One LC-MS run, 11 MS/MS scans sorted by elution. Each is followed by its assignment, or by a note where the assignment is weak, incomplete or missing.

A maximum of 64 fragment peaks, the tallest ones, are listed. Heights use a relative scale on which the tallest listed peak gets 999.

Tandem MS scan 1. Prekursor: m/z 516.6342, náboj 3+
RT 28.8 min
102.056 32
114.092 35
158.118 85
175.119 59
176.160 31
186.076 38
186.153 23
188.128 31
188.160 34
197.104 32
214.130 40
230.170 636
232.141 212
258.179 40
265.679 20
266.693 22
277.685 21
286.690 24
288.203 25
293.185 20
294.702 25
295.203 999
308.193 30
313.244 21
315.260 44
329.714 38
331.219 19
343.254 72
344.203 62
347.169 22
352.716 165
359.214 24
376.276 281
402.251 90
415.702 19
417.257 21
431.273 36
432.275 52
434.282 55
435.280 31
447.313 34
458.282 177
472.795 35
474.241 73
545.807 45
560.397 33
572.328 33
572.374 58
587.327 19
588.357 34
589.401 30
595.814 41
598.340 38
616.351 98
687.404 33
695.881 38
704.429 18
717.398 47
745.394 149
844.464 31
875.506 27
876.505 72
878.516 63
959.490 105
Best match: (+229.16)-LDGTEVN(+0.98)GRK(+229.16)
P(correct): 99%
Modifications: a TMT 6/10/11-plex tag on the N-terminus, deamidation on N7 and a TMT 6/10/11-plex tag on K10
Protein match: Serine/arginine-rich splicing factor 4 (Srsf4, Q8VE97)
Fragment assignments:
* 102.06 = E immonium
* 214.13 = int(GR)
* 230.17 = intact tag
* 258.18 = y2-NH3^2
* 266.69 = y2^2
* 286.69 = y3-NH3^2
* 295.20 = y3^2
* 315.26 = a1
* 343.25 = b1
* 344.20 = y4-NH3^2
* 352.72 = y4^2
* 376.28 = y1
* 402.25 = y5^2
* 458.28 = b2
* 545.81 = y8^2
* 572.37 = y3-NH3
* 588.36 = a4
* 589.40 = y3
* 598.34 = b4-H2O
* 616.35 = b4
* 687.40 = y4-NH3
* 704.43 = y4
* 717.40 = a5
* 745.39 = b5
* 844.46 = b6
* 959.49 = b7

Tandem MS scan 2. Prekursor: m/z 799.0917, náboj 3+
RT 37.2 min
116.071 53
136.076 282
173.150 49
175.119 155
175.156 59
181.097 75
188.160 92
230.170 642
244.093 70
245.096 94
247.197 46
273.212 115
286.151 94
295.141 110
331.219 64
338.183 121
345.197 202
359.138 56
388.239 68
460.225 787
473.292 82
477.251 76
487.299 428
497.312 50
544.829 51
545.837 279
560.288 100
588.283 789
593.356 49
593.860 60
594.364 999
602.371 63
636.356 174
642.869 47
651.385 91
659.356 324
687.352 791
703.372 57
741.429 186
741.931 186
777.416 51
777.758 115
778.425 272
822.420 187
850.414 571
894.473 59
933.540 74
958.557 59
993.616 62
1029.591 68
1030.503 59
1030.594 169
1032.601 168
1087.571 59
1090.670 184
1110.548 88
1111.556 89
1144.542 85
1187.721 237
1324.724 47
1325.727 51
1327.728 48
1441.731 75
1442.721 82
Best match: (+229.16)-DDQVYPM(+15.99)NPPK(+229.16)YD(-18.01)K(+229.16)
P(correct): 75%
Runners-up: (+229.16)-DDQVYP(+15.99)MNPPK(+229.16)YD(-18.01)K(+229.16), probability 10%
Protein match: Myosin-1 (Myh1, Q5SX40)
Fragment assignments (best match):
* 136.08 = Y immonium
* 230.17 = intact tag
* 244.09 = int(DQ)
* 245.10 = int(PM(+15.99))
* 345.20 = b1
* 359.14 = int(PM(+15.99)N)
* 460.23 = b2
* 473.29 = y2
* 497.31 = y4^2
* 545.84 = y5^2
* 560.29 = a3
* 588.28 = b3
* 594.36 = y6^2
* 636.36 = y3
* 642.87 = y7-NH3^2
* 651.39 = y7^2
* 659.36 = a4
* 687.35 = b4
* 777.76 = precursor-CH4SO^3
* 822.42 = a5
* 850.41 = b5
* 993.62 = y4
* 1030.50 = b7-CH4SO
* 1090.67 = y5
* 1144.54 = b8-CH4SO
* 1187.72 = y6

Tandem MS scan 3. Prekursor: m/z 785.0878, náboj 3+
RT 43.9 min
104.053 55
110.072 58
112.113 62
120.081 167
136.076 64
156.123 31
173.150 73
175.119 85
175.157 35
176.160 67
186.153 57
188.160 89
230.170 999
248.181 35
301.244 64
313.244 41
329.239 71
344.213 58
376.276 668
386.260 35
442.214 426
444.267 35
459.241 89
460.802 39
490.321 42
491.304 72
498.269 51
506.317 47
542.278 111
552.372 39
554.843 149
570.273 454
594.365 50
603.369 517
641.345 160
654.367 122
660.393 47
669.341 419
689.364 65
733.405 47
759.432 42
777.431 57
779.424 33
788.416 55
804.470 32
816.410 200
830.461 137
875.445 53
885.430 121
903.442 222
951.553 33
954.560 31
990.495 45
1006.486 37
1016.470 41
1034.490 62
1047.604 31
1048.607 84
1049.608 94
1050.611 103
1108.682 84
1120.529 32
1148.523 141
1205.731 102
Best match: (+229.16)-D(-18.01)DQVFSMNPPK(+229.16)YDK(+229.16)
P(correct): 45%
Runners-up: (+229.16)-DD(-18.01)QVFSMNPPK(+229.16)YDK(+229.16), probability 45%
Protein match: Myosin-4 (Myh4, Q5SX39)
Fragment assignments (best match):
* 104.05 = M immonium
* 120.08 = F immonium
* 136.08 = Y immonium
* 230.17 = intact tag
* 376.28 = y1
* 442.21 = b2
* 491.30 = y2
* 506.32 = y4^2
* 542.28 = a3
* 552.37 = int(PPK(+229.16))
* 554.84 = y5^2
* 570.27 = b3
* 594.37 = y6-H2O^2
* 603.37 = y6^2
* 641.35 = a4
* 654.37 = y3
* 660.39 = y7^2
* 669.34 = b4
* 733.41 = int(PK(+229.16)YD)
* 788.42 = a5
* 816.41 = b5
* 830.46 = int(PPK(+229.16)YD)
* 875.45 = a6
* 885.43 = b6-H2O
* 903.44 = b6
* 1006.49 = a7
* 1016.47 = b7-H2O
* 1034.49 = b7
* 1108.68 = y5
* 1120.53 = a8
* 1148.52 = b8
* 1205.73 = y6

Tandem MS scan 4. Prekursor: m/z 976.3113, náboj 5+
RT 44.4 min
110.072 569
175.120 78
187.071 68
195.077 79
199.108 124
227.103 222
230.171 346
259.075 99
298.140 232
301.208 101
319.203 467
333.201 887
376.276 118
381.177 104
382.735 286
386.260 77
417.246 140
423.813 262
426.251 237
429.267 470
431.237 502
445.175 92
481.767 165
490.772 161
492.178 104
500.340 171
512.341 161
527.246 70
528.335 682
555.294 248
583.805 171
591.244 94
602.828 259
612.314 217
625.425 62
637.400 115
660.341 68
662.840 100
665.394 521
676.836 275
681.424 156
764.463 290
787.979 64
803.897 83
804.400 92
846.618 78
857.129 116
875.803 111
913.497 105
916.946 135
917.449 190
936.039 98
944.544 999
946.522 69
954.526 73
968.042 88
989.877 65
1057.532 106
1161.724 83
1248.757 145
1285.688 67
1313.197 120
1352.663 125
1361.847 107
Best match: (+229.16)-AQVHVSEEGGEPEAM(+15.99)LQVLGPK(+229.16)PALPEGTEDTAK(+229.16)EDAANR at M+3
P(correct): 85%
Runners-up: (+229.16)-AQVHVSEEGGEP(+15.99)EAMLQVLGPK(+229.16)PALPEGTEDTAK(+229.16)EDAANR at M+3, probability 10%
Modifications: a TMT 6/10/11-plex tag on the N-terminus, oxidation on M15, a TMT 6/10/11-plex tag on K22 and a TMT 6/10/11-plex tag on K34
Protein match: Gelsolin (Gsn, P13020)
Fragment assignments (best match):
* 110.07 = H immonium
* 175.12 = y1
* 187.07 = int(EG)
* 199.11 = int(EP-CO)
* 227.10 = int(EP)
* 230.17 = intact tag
* 298.14 = int(PEA)
* 301.21 = b1
* 333.20 = b4^2
* 382.74 = b5^2
* 417.25 = b6-H2O^2
* 426.25 = b6^2
* 429.27 = b2
* 431.24 = y4
* 445.18 = int(PEAM(+15.99))
* 481.77 = b7-H2O^2
* 490.77 = b7^2
* 500.34 = a3
* 512.34 = int(GPK(+229.16))
* 528.34 = b3
* 555.29 = b8^2
* 583.81 = b9^2
* 602.83 = y9^2
* 612.31 = b10^2
* 625.43 = int(LGPK(+229.16))
* 637.40 = a4
* 660.34 = y10^2
* 665.39 = b4
* 676.84 = b11^2
* 764.46 = b5
* 803.90 = y13^2
* 804.40 = y13^2 iso1
* 875.80 = y21^3
* 913.50 = y22^3
* 916.95 = y15^2
* 917.45 = y15^2 iso1
* 946.52 = y23^3
* 1057.53 = y18^2
* 1313.20 = y21^2
* 1352.66 = b11

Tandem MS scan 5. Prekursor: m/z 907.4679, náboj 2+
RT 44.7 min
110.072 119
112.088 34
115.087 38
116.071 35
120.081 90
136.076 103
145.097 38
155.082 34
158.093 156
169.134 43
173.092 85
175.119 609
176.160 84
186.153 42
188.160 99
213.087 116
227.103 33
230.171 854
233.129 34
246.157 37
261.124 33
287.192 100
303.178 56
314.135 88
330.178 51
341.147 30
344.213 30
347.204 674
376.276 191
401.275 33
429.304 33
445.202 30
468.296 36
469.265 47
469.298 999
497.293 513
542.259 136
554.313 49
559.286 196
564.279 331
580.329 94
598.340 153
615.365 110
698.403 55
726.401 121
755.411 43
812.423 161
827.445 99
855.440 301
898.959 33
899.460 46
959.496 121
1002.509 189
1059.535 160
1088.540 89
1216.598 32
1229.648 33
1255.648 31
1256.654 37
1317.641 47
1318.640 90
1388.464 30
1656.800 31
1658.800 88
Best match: (+229.16)-N(-17.03)AVTQEFGPVPDTAR
P(correct): 45%
Fragment assignments:
* 112.09 = R-NH3 immonium
* 120.08 = F immonium
* 145.10 = int(TA-CO)
* 155.08 = int(GP)
* 158.09 = y1-NH3
* 173.09 = int(TA)
* 175.12 = y1
* 213.09 = int(PD)
* 230.17 = intact tag
* 246.16 = y2
* 314.14 = int(PDT)
* 330.18 = y3-NH3
* 347.20 = y3
* 445.20 = y4-NH3
* 469.30 = a3
* 497.29 = b3
* 542.26 = y5-NH3
* 559.29 = y5
* 580.33 = b4-H2O
* 598.34 = b4
* 698.40 = a5
* 726.40 = b5
* 755.41 = y7
* 812.42 = y8
* 827.45 = a6
* 855.44 = b6
* 898.96 = precursor-NH3^2
* 899.46 = precursor-NH3^2 iso1
* 959.50 = y9
* 1002.51 = b7
* 1059.54 = b8
* 1088.54 = y10
* 1216.60 = y11
* 1255.65 = b10
* 1256.65 = b10 iso1
* 1317.64 = y12

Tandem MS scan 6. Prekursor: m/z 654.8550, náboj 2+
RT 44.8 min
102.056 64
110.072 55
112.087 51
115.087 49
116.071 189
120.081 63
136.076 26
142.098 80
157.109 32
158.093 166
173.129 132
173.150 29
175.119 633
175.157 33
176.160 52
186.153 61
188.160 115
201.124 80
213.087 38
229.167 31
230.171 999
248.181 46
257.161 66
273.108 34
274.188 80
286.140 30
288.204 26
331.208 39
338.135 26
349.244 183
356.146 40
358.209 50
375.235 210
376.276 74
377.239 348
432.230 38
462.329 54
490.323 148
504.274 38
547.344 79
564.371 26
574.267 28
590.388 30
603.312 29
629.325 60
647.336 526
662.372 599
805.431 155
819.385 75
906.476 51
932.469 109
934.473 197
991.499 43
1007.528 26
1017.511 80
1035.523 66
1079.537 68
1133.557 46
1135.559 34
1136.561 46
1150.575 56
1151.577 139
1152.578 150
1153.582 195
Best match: (+229.16)-FLGDE(+14.02)ETVR
P(correct): 90%
Modifications: a TMT 6/10/11-plex tag on the N-terminus and methylation on E5
Fragment assignments:
* 102.06 = E immonium
* 112.09 = R-NH3 immonium
* 120.08 = F immonium
* 157.11 = y1-H2O
* 158.09 = y1-NH3
* 173.13 = int(TV-CO)
* 175.12 = y1
* 201.12 = int(TV)
* 230.17 = intact tag
* 257.16 = y2-NH3
* 273.11 = int(E(+14.02)E)
* 274.19 = y2
* 286.14 = int(LGD)
* 349.24 = a1
* 358.21 = y3-NH3
* 375.24 = y3
* 377.24 = b1
* 462.33 = a2
* 490.32 = b2
* 504.27 = y4
* 547.34 = b3
* 629.33 = y5-H2O
* 647.34 = y5
* 662.37 = b4
* 805.43 = b5
* 819.39 = y7
* 906.48 = a6
* 932.47 = y8
* 934.47 = b6
* 1007.53 = a7
* 1017.51 = b7-H2O
* 1035.52 = b7

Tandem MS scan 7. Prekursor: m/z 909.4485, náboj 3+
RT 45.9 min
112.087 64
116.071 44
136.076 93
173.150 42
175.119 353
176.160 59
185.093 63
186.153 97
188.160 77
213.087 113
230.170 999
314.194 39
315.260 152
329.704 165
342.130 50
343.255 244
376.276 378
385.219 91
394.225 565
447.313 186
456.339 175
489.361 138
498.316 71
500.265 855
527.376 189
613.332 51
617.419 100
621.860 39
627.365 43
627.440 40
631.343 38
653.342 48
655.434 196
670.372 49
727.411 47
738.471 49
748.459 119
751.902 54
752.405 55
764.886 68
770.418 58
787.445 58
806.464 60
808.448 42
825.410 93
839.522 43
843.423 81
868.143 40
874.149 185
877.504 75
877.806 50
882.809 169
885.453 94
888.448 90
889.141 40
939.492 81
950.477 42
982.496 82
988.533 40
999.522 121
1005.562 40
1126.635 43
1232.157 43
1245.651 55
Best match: (+229.16)-ILAQM(+15.99)TGTEYMQDPDE(+14.02)EALRR
P(correct): 15%
Runners-up: (+229.16)-ILAQM(+15.99)TGTEYMQDPDEE(+14.02)ALRR, probability 15%; (+229.16)-ILAQMTGTEYM(+15.99)QDPDEE(+14.02)ALRR, probability 5%
Fragment assignments (best match):
* 112.09 = R-NH3 immonium
* 136.08 = Y immonium
* 175.12 = y1
* 185.09 = int(DP-CO)
* 213.09 = int(DP)
* 230.17 = intact tag
* 314.19 = y2-NH3
* 315.26 = a1
* 343.26 = b1
* 385.22 = y6-H2O^2
* 394.23 = y6^2
* 456.34 = b2
* 498.32 = y4-NH3
* 500.27 = y8^2
* 527.38 = b3
* 627.44 = a4
* 655.43 = b4
* 738.47 = b5-CH4SO
* 770.42 = y6-NH3
* 787.45 = y6
* 839.52 = b6-CH4SO
* 982.50 = y8-NH3
* 999.52 = y8
* 1126.64 = b9-CH4SO

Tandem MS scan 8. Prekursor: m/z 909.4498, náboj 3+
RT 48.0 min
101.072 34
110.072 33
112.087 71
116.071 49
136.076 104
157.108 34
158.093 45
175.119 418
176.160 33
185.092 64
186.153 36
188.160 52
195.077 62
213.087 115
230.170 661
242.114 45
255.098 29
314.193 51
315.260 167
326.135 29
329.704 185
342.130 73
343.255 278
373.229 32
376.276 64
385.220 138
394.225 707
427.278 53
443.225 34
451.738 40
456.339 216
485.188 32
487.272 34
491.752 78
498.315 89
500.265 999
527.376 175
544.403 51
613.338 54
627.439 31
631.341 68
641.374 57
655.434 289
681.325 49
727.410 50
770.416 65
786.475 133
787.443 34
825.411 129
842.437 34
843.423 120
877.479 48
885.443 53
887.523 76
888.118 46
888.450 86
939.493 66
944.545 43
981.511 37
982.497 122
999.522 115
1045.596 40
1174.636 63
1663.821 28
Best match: (+229.16)-ILAQMTGTEYM(+15.99)QDPDEE(+14.02)ALRR
P(correct): 85%
Modifications: a TMT 6/10/11-plex tag on the N-terminus, oxidation on M11 and methylation on E17
Protein match: LIM domain-binding protein 3 (Ldb3, Q9JKS4)
Fragment assignments:
* 101.07 = Q immonium
* 112.09 = R-NH3 immonium
* 136.08 = Y immonium
* 157.11 = y1-H2O
* 158.09 = y1-NH3
* 175.12 = y1
* 185.09 = int(DP-CO)
* 213.09 = int(DP)
* 230.17 = intact tag
* 314.19 = y2-NH3
* 315.26 = a1
* 329.70 = y5^2
* 342.13 = int(PDE)
* 343.26 = b1
* 385.22 = y6-H2O^2
* 394.23 = y6^2
* 427.28 = y3-NH3
* 443.23 = y7-NH3^2
* 451.74 = y7^2
* 456.34 = b2
* 485.19 = int(PDEE(+14.02))
* 491.75 = y8-NH3^2
* 498.32 = y4-NH3
* 500.27 = y8^2
* 527.38 = b3
* 627.44 = a4
* 641.37 = y5-NH3
* 655.43 = b4
* 770.42 = y6-NH3
* 786.48 = b5
* 787.44 = y6
* 885.44 = y7-NH3
* 887.52 = b6
* 888.12 = precursor-CH4SO^3
* 888.45 = precursor-CH4SO^3 iso1
* 944.55 = b7
* 981.51 = y8-H2O
* 982.50 = y8-NH3
* 999.52 = y8
* 1045.60 = b8
* 1174.64 = b9
* 1663.82 = b13-CH4SO

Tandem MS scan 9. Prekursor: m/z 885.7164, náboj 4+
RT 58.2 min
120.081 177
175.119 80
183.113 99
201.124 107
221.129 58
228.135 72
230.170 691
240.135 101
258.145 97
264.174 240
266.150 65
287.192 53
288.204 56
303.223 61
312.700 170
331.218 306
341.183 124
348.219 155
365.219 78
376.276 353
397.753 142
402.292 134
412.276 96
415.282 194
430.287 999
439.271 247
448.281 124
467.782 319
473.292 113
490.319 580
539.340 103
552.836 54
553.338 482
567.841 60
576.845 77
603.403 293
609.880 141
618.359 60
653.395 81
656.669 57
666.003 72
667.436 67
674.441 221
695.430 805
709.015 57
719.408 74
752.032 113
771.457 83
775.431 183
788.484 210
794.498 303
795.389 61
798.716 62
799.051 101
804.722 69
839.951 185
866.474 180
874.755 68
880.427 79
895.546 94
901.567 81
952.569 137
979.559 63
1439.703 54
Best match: (+229.16)-TVPPAVTGVTFLSGGQSEEEASINLNAINK(+229.16) and a potassium ion in place of a proton (+37.956 Da), position not fixed by the fragments
P(correct): 40%
Fragment assignments:
* 120.08 = F immonium
* 183.11 = int(VT-H2O)
* 201.12 = int(VT)
* 228.14 = int(IN)
* 230.17 = intact tag
* 240.14 = int(VTG-H2O)
* 258.15 = int(VTG)
* 266.15 = int(PPA)
* 303.22 = a1
* 331.22 = b1
* 365.22 = int(VPPA)
* 376.28 = y1
* 402.29 = a2
* 412.28 = b2-H2O
* 430.29 = b2
* 473.29 = y2-NH3
* 490.32 = y2
* 603.40 = y3
* 667.44 = a5
* 674.44 = y4
* 695.43 = b5
* 771.46 = y5-NH3
* 788.48 = y5
* 794.50 = b6
* 895.55 = b7
* 901.57 = y6
* 952.57 = b8

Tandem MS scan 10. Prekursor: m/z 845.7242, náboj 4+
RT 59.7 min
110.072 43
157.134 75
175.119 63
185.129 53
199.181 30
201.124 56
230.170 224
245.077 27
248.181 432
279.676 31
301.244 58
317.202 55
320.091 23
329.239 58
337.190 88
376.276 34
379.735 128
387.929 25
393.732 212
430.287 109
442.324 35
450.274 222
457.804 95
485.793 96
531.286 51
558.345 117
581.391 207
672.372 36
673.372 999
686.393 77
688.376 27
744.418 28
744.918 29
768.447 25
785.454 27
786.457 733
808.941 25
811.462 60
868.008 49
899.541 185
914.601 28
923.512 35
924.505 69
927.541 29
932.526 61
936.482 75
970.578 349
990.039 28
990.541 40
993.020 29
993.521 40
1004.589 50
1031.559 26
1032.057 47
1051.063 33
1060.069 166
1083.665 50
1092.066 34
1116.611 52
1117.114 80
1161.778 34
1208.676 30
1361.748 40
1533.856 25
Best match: (+229.16)-SLQDIIAILGM(+15.99)DELSEEDK(+229.16)LTVSRAR at M+3
P(correct): 90%
Modifications: a TMT 6/10/11-plex tag on the N-terminus, oxidation on M11 and a TMT 6/10/11-plex tag on K19
Protein match: ATP synthase F(1) complex catalytic subunit beta, mitochondrial (Atp5f1b, P56480)
Fragment assignments:
* 157.13 = int(IA-CO)
* 175.12 = y1
* 185.13 = int(IA)
* 201.12 = int(LS)
* 230.17 = intact tag
* 245.08 = int(DE)
* 317.20 = b1
* 320.09 = int(GM(+15.99)D)
* 430.29 = b2
* 558.35 = b3
* 673.37 = b4
* 768.45 = b5-H2O
* 786.46 = b5
* 899.54 = b6
* 970.58 = b7
* 1083.67 = b8

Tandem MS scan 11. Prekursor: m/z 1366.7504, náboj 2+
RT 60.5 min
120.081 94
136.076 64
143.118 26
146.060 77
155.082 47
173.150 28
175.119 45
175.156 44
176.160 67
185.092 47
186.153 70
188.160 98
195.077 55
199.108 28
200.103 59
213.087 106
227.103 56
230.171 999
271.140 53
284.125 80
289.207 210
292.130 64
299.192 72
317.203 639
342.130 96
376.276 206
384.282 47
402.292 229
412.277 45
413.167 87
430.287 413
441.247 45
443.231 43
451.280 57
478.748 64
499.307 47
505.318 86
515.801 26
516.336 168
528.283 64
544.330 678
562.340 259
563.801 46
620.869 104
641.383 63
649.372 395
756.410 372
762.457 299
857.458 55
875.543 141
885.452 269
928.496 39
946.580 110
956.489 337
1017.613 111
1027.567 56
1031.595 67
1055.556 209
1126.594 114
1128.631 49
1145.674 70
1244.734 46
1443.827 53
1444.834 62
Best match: unknown

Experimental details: The biological material was derived from Mus musculus. Sample details: strain: C57BL/6 background; material: tibialis anterior muscle; health: mixed: healthy and Duchenne muscular dystrophy models; time: 16 weeks of age; multiplexed genotypes: wild type, mdx, mdx52 (3 mice each); fraction: IEF fraction 38. Protease: trypsin. Fragmentation by HCD; spectra measured on Q Exactive.